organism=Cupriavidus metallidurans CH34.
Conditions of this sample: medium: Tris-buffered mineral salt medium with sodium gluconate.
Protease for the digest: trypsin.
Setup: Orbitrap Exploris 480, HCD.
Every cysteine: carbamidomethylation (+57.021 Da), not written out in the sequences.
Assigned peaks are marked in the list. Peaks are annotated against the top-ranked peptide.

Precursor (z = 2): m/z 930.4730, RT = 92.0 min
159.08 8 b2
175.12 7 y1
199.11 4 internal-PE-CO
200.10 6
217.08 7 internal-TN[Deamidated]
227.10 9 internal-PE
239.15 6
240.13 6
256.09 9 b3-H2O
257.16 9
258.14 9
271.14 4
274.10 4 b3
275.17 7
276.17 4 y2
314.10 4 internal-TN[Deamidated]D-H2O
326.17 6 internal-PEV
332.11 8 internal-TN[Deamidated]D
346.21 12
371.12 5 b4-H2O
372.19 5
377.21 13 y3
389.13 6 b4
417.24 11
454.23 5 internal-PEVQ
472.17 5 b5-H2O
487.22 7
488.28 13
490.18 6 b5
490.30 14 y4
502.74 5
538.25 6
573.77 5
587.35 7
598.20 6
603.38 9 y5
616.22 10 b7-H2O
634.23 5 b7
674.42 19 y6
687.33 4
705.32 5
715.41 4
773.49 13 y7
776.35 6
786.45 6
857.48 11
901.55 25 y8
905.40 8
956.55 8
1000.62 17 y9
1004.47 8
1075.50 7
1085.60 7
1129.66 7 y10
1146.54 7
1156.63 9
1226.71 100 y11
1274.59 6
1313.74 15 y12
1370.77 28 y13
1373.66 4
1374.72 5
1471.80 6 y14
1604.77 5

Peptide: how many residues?
Its length is 18 residues.

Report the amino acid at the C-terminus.
Arginine (R).

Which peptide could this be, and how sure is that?
GTN[Deamidated]DTGSPEVQVALLTTR [almost certain]

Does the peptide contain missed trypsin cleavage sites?
No, none.

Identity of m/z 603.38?
At m/z 603.38: y5, corresponding to the last 5 residues (LLTTR), charge 1+.

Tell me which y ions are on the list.
y1, y2, y3, y4, y5, y6, y7, y8, y9, y10, y11, y12, y13 and y14.

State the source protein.
Small ribosomal subunit protein uS15 (rpsO, Q1LPW9), residues 18 to 35.